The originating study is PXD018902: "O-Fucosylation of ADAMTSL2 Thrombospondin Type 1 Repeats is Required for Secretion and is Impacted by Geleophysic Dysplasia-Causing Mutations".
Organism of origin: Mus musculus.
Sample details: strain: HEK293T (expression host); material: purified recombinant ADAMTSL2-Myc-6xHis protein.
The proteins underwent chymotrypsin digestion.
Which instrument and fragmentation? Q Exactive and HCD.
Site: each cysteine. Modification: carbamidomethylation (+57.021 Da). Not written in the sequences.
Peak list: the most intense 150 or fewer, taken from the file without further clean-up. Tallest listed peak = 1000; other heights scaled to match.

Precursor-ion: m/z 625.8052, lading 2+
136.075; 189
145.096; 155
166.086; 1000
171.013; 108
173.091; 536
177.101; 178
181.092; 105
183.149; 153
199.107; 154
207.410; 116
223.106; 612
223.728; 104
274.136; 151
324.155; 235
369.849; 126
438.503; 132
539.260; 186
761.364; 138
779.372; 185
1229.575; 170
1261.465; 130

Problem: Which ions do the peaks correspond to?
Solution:
y1 +F 166.086
y2 +G 223.106
y3 +T 324.155
y8 779.372
b2 +TA 173.091
b3 +T 274.136
y8-H2O 761.364
a2 145.096
int(TP) 199.107

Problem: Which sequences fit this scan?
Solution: TATPTPLGGMTGF
P(correct): 0.99

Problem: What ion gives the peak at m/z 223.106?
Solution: That peak, m/z 223.106, is y2: the last 2 residues (GF), charge 1+.